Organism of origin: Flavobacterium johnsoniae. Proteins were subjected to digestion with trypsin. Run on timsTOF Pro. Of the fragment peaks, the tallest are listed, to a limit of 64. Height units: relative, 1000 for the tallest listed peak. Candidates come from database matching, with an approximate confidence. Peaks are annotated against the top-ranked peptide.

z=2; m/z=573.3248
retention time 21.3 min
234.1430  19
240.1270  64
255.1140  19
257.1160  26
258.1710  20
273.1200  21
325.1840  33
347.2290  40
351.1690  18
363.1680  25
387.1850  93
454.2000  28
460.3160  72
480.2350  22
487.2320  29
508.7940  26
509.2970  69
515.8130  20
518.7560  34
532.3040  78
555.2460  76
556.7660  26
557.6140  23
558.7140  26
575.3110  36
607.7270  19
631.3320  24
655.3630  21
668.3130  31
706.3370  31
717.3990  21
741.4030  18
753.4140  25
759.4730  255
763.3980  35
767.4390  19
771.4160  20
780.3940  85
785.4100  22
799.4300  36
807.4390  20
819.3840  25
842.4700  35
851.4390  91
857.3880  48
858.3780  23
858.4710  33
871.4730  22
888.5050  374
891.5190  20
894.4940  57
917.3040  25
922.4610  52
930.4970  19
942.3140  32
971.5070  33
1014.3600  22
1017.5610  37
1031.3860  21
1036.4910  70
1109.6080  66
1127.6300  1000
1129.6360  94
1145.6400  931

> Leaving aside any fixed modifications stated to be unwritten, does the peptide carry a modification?
None to report.

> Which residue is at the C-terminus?
Lysine (K).

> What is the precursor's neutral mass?
Evaluating 2 × (m/z − 1.00728) gives 1144.635 Da.

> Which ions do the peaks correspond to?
{"1145.6400": "parent", "888.5050": "y8", "759.4730": "y7", "387.1850": "b3", "555.2460": "b5-H2O", "460.3160": "y4", "894.4940": "b8-H2O", "347.2290": "y3", "799.4300": "b7", "668.3130": "b6-H2O", "508.7940": "y9^2", "871.4730": "y8-NH3", "234.1430": "y2"}

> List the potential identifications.
EKEGELILSK (0.99)

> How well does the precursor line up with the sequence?
Since the calculated m/z is 573.3243, the error works out to +1.0 ppm.

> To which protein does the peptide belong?
Ribosomal RNA large subunit methyltransferase H (rlmH, A5FE53), residues 54 to 63.

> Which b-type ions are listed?
b3 and b7.

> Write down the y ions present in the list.
y2, y3, y4, y7, y8 and y9.